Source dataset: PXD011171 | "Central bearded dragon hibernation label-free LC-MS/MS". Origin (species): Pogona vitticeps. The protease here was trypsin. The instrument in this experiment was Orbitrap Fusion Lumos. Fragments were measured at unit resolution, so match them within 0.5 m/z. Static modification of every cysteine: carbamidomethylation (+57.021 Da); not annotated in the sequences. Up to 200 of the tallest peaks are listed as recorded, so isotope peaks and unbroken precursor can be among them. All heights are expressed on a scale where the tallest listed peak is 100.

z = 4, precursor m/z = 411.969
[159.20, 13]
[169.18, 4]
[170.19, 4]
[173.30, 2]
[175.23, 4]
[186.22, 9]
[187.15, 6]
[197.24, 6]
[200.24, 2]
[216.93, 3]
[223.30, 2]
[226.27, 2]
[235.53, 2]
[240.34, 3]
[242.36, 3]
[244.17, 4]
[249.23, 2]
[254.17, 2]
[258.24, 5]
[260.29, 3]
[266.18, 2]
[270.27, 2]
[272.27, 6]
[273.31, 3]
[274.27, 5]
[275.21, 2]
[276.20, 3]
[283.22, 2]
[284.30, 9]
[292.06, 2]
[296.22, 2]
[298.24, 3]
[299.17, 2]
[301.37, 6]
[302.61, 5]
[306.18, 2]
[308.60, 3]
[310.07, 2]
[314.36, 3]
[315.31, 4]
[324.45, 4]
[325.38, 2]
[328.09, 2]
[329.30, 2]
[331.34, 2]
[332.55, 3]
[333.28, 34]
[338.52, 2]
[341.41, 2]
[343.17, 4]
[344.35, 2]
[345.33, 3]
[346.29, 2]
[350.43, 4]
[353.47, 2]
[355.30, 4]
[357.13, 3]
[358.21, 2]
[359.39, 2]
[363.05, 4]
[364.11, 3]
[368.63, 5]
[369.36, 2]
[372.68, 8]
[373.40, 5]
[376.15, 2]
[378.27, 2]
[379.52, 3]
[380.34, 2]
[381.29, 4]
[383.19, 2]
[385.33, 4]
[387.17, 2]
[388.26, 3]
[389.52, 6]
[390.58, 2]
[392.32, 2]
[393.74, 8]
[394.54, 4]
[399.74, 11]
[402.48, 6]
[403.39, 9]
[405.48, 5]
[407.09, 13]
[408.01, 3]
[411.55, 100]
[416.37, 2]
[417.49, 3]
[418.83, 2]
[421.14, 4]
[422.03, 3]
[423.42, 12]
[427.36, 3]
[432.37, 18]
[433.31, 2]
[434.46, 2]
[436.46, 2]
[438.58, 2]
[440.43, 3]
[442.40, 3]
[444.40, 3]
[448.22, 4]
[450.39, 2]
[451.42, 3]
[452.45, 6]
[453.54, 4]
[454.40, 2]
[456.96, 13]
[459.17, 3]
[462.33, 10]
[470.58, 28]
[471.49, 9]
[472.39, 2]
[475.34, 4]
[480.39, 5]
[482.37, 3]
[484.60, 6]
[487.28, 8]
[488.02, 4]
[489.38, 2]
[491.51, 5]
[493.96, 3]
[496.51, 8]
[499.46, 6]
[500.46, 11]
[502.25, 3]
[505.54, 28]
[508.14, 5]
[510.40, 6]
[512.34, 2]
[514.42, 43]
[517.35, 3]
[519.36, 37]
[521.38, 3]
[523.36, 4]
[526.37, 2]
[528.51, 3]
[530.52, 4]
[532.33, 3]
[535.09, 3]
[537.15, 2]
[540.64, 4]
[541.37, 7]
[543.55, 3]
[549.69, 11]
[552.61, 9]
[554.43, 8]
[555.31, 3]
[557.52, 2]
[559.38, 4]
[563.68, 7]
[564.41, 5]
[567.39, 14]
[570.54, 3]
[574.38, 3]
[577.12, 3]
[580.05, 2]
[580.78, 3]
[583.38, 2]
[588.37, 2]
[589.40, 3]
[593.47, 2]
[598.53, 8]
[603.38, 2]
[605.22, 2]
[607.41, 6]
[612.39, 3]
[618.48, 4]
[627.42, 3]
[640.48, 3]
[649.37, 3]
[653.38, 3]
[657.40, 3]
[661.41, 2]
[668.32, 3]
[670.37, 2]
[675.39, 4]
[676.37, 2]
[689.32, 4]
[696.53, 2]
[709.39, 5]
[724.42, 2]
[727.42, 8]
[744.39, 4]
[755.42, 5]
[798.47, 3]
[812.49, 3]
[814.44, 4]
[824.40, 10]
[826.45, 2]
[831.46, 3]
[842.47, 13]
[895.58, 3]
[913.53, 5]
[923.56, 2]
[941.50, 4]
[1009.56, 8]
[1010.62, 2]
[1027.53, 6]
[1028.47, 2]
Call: GKDGETRPVSVSVGEK
Assignment confidence: 99%
Could also be: none close
Modifications: none
Elemental formula: C68H117N21O26
Calculated monoisotopic mass: 1643.8479 Da
Share of listed intensity explained: 24%
Backbone bonds with an ion: 10 of 15
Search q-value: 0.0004
Taxon: Pogona vitticeps
Order not shown by the fragments: G1-K2, D3-E5, P8-V9, E15-K16
Peak labels: 514.42 [b10(2+)], 519.36 [y5], 333.28 [y3], 470.58 [b9(2+)], 505.54 [b10-H2O(2+)], 432.37 [y4], 186.22 [b2], 487.28 [b5], 727.42 [b7-NH3], 1027.53 [b10], 607.41 [b12(2+)], 258.24 [y2-H2O], 244.17 [b5(2+)], 744.39 [b7], 169.18 [b2-NH3], 618.48 [y6], 276.20 [y2], 433.31 [y4+i], 1028.47 [b10+i], 588.37 [b6]